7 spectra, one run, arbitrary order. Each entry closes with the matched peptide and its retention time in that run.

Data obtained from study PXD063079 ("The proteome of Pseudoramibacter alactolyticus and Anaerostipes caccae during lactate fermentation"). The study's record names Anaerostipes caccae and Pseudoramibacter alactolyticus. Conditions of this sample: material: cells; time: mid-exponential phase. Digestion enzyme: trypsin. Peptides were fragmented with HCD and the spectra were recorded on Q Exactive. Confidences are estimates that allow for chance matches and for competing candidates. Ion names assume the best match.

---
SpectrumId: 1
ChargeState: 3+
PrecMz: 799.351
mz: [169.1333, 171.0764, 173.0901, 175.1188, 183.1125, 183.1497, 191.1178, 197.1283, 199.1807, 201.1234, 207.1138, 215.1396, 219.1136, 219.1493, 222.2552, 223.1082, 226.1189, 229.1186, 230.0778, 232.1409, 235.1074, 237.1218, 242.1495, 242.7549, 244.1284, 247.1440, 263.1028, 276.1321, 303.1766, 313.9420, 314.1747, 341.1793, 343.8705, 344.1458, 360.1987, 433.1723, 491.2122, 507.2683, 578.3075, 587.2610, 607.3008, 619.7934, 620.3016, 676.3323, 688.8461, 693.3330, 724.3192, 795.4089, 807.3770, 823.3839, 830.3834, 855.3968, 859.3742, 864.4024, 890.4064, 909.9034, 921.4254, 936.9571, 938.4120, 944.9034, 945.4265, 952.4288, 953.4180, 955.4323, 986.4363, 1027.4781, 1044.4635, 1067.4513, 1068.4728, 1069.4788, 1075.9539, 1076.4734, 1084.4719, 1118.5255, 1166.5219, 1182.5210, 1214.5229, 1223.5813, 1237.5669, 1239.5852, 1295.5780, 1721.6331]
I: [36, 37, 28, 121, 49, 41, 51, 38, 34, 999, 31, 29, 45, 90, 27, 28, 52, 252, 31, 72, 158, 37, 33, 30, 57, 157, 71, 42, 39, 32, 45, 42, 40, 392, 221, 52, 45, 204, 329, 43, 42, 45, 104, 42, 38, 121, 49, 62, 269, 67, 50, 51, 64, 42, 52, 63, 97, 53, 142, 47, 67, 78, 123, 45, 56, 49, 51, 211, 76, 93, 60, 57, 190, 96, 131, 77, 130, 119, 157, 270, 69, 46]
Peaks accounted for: 175.1188 y1 | 232.1409 y2 | 303.1766 y3 | 360.1987 y4 | 507.2683 y5 | 578.3075 y6 | 693.3330 y7 | 807.3770 y8 | 1182.5210 y11 | 859.3742 y15^2 | 909.9034 y16^2 | 953.4180 y17^2 | 1084.4719 y19^2 | 229.1186 b2 | 344.1458 b3 | 491.2122 b4 | 1214.5229 b10 | 1118.5255 y11-64 | 921.4254 y17-64^2 | 944.9034 y17-17^2 | 1075.9539 y19-17^2 | 1295.5780 b11-18 | 201.1234 a2 | 191.1178 internal-AF-28 | 207.1138 internal-FS-28 | 219.1136 internal-AF | 230.0778 internal-ND | 235.1074 internal-FS | 244.1284 internal-DK | 263.1028 internal-DF | 276.1321 internal-AFG
Ranking: {"DIDFSTYDKEVEM[Oxidation]NDAFGAGR": "very high"}
RT (min): 46.1

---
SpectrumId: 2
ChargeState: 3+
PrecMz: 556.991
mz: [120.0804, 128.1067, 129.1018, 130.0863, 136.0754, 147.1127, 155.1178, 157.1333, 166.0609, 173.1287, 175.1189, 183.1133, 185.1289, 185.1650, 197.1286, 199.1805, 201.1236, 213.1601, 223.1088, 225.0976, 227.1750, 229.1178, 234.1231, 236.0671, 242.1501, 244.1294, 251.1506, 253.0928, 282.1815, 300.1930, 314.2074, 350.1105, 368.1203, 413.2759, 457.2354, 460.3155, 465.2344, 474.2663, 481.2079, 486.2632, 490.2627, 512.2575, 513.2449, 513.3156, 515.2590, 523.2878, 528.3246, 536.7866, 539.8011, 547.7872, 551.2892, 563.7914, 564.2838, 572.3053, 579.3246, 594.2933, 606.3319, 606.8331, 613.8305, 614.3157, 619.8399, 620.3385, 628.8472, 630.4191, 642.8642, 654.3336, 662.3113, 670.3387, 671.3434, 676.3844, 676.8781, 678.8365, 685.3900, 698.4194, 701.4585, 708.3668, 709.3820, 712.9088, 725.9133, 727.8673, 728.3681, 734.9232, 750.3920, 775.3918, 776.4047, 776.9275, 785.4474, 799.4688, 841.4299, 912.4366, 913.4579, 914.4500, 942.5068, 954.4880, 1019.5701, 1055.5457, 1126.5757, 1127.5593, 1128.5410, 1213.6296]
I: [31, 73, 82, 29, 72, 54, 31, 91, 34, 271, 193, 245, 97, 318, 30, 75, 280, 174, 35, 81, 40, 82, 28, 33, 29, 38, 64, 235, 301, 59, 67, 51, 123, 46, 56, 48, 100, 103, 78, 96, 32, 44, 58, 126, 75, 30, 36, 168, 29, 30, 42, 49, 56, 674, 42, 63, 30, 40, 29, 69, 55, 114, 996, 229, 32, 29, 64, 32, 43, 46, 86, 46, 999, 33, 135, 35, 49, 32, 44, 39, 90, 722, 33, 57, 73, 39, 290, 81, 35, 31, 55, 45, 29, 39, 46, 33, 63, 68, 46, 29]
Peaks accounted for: 175.1189 y1 | 474.2663 y4 | 486.2632 y8^2 | 536.7866 y9^2 | 572.3053 y10^2 | 628.8472 y11^2 | 685.3900 y12^2 | 734.9232 y13^2 | 785.4474 y14^2 | 201.1236 b2 | 300.1930 b3 | 413.2759 b4 | 954.4880 y8-17 | 1055.5457 y9-17 | 1126.5757 y10-17 | 563.7914 y10-17^2 | 619.8399 y11-18^2 | 620.3385 y11-17^2 | 676.3844 y12-18^2 | 676.8781 y12-17^2 | 725.9133 y13-18^2 | 776.9275 y14-17^2 | 183.1133 b2-18 | 282.1815 b3-18 | 173.1287 a2 | 157.1333 internal-IA-28 | 185.1289 internal-IA | 185.1650 internal-VL-28 | 199.1805 internal-LI-28 | 213.1601 internal-VL | 227.1750 internal-LI | 314.2074 internal-TVL | 120.0804 imm(F)
Ranking: {"VTVLIATGFHRPTTR": "very high"}
RT (min): 28.5

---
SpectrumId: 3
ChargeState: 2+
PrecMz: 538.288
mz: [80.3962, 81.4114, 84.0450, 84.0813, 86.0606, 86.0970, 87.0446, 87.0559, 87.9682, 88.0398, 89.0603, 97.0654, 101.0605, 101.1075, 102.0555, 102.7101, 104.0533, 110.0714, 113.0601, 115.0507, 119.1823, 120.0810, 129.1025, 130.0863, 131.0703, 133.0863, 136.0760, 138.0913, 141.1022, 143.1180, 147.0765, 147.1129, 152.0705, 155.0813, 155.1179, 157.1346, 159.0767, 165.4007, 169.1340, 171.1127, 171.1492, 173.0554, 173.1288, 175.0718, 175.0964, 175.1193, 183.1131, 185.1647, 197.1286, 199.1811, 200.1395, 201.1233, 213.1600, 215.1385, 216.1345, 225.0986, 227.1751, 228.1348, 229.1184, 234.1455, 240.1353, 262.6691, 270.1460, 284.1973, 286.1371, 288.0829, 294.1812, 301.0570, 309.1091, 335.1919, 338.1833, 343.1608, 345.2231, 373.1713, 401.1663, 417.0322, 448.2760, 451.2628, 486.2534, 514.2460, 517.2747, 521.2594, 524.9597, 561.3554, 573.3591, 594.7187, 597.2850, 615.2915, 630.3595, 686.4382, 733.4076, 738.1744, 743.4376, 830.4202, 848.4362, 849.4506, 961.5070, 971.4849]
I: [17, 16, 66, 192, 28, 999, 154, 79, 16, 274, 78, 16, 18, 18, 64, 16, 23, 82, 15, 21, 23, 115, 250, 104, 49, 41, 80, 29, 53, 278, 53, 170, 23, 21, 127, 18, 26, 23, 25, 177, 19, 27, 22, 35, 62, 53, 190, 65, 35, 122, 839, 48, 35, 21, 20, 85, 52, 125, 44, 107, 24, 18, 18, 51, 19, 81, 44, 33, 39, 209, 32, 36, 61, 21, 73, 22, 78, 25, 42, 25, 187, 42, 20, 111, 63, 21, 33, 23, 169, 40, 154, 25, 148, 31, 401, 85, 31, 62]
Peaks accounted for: 147.1129 y1 | 234.1455 y2 | 335.1919 y3 | 448.2760 y4 | 561.3554 y5 | 733.4076 y7 | 848.4362 y8 | 228.1348 b2 | 343.1608 b3 | 129.1025 y1-18 | 130.0863 y1-17 | 216.1345 y2-18 | 830.4202 y8-18 | 87.0559 a1 | 200.1395 a2 | 173.0554 internal-DG | 197.1286 internal-LT-18 | 199.1811 internal-LL-28 | 201.1233 internal-LD-28 | 215.1385 internal-LT | 227.1751 internal-LL | 229.1184 internal-LD | 286.1371 internal-LDG | 288.0829 internal-DGD | 401.1663 internal-LDGD | 84.0813 imm(K-17) | 86.0970 imm(L/I) | 88.0398 imm(D) | 101.1075 imm(K)
Ranking: {"NLDGDLLTSK": "very high"}
RT (min): 25.6

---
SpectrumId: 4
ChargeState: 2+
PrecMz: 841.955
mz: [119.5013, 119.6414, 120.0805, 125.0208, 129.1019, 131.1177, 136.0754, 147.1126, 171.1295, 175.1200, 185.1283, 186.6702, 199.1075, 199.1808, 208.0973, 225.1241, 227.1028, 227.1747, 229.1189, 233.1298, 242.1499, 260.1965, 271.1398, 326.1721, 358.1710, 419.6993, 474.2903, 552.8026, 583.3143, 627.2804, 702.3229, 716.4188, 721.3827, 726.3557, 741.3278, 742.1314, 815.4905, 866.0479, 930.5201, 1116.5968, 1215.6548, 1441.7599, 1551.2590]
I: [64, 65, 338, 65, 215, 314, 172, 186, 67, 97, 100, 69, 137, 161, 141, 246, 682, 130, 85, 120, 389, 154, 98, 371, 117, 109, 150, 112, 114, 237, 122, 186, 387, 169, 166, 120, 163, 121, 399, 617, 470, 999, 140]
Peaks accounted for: 147.1126 y1 | 260.1965 y2 | 474.2903 y4 | 716.4188 y6 | 815.4905 y7 | 930.5201 y8 | 1116.5968 y9 | 1215.6548 y10 | 1441.7599 y12 | 721.3827 y12^2 | 242.1499 b2 | 129.1019 y1-18 | 225.1241 b2-17 | 199.1075 internal-PE-28 | 227.1028 internal-PE | 229.1189 internal-EV | 326.1721 internal-PEV | 627.2804 internal-PEVWD
Ranking: {"LQPEVWDVLEDVIK": "very high"}
RT (min): 71.4

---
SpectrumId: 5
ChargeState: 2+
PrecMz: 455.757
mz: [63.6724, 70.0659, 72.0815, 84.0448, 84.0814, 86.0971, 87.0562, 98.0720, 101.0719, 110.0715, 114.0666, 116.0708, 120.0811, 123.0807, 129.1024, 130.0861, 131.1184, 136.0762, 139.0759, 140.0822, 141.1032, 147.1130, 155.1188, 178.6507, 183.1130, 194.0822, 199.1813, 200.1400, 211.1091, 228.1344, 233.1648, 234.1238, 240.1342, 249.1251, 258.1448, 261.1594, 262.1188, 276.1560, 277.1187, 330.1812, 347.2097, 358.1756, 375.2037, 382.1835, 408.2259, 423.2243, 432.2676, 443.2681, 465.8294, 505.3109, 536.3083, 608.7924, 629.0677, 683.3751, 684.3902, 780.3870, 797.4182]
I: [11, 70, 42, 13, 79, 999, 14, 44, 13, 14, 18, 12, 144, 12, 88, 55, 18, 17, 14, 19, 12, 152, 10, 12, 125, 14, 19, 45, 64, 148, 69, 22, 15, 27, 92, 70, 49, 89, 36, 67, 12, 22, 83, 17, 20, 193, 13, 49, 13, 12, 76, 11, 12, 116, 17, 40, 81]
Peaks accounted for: 147.1130 y1 | 276.1560 y2 | 423.2243 y3 | 536.3083 y4 | 683.3751 y5 | 797.4182 y6 | 228.1344 b2 | 375.2037 b3 | 129.1024 y1-18 | 130.0861 y1-17 | 258.1448 y2-18 | 780.3870 y6-17 | 211.1091 b2-17 | 358.1756 b3-17 | 200.1400 a2 | 347.2097 a3 | 233.1648 internal-FI-28 | 234.1238 internal-NF-28 | 249.1251 internal-FE-28 | 261.1594 internal-FI | 262.1188 internal-NF | 277.1187 internal-FE | 408.2259 internal-FIF | 84.0448 imm(E-18) | 84.0814 imm(K-17) | 86.0971 imm(L/I) | 87.0562 imm(N) | 120.0811 imm(F)
Ranking: {"LNFIFEK": "very high"}
RT (min): 38.2

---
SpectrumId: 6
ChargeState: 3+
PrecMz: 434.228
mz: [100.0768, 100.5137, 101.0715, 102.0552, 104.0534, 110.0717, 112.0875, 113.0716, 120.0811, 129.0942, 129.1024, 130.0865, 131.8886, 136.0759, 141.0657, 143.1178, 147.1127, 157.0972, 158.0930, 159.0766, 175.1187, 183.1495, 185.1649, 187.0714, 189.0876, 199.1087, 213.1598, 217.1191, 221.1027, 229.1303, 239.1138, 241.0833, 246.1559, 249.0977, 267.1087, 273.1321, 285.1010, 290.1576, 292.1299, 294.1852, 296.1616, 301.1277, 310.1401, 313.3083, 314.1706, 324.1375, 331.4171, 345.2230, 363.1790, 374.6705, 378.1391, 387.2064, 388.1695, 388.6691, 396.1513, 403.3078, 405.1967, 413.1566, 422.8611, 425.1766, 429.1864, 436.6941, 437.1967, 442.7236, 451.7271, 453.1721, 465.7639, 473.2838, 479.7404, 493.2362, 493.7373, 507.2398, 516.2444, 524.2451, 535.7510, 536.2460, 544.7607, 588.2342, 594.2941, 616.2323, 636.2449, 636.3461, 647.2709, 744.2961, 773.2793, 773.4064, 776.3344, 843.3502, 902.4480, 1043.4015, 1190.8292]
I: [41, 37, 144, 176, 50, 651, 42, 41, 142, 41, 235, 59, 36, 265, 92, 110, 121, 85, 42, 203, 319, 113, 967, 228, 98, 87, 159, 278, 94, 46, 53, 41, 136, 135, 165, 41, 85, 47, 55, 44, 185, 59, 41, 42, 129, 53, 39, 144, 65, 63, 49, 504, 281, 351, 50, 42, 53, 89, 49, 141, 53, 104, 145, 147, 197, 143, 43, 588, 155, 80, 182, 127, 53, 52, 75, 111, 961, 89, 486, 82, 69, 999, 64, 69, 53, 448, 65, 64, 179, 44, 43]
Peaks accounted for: 175.1187 y1 | 246.1559 y2 | 345.2230 y3 | 473.2838 y4 | 636.3461 y5 | 773.4064 y6 | 387.2064 y6^2 | 902.4480 y7 | 451.7271 y7^2 | 516.2444 y8^2 | 544.7607 y9^2 | 594.2941 y10^2 | 213.1598 b2 | 158.0930 y1-17 | 229.1303 y2-17 | 442.7236 y7-18^2 | 507.2398 y8-18^2 | 535.7510 y9-18^2 | 536.2460 y9-17^2 | 185.1649 a2 | 129.1024 internal-VG-28 | 157.0972 internal-VG | 159.0766 internal-GE-28 | 187.0714 internal-GE | 239.1138 internal-EH-28 | 249.0977 internal-EH-18 | 267.1087 internal-EH | 273.1321 internal-HY-28 | 292.1299 internal-YQ | 301.1277 internal-HY | 378.1391 internal-EEH-18 | 396.1513 internal-EEH | 429.1864 internal-HYQ | 453.1721 internal-GEEH | 101.0715 imm(Q) | 102.0552 imm(E) | 110.0717 imm(H) | 112.0875 imm(R-17) | 136.0759 imm(Y)
Ranking: {"IVGEEHYQVAR": "very high"}
RT (min): 17.3

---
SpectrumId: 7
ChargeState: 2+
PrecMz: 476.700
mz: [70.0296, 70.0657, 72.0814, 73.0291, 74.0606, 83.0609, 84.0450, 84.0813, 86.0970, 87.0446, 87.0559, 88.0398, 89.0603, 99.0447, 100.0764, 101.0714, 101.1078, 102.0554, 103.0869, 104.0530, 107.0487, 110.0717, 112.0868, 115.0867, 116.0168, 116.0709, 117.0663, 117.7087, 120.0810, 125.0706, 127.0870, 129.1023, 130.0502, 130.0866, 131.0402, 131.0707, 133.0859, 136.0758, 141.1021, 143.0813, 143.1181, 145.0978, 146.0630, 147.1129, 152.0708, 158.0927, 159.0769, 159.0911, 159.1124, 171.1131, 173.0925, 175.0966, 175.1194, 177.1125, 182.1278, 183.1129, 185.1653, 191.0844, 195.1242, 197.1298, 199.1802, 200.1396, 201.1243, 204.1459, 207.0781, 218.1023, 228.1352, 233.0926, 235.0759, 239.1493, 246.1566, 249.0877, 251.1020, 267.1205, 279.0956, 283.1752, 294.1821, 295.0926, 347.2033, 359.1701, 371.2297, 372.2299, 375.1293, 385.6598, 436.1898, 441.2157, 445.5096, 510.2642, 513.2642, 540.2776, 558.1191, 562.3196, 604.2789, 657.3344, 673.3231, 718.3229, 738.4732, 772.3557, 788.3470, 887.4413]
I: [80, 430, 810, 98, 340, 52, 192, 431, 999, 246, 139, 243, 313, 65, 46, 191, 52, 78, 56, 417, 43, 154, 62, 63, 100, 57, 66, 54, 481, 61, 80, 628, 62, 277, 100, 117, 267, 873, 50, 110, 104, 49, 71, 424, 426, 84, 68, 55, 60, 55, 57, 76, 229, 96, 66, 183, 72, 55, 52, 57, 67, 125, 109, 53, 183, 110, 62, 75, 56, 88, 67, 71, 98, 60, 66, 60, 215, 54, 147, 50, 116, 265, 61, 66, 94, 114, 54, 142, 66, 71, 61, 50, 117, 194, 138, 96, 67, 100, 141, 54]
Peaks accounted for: 147.1129 y1 | 294.1821 y2 | 441.2157 y3 | 604.2789 y4 | 718.3229 y5 | 235.0759 b2 | 129.1023 y1-18 | 130.0866 y1-17 | 540.2776 y4-64 | 207.0781 a2 | 84.0813 imm(K-17) | 87.0559 imm(N) | 101.1078 imm(K) | 104.0530 imm(M) | 120.0810 imm(F) | 136.0758 imm(Y)
Ranking: {"M[Oxidation]SNYM[Oxidation]FK": "very high"}
RT (min): 22.3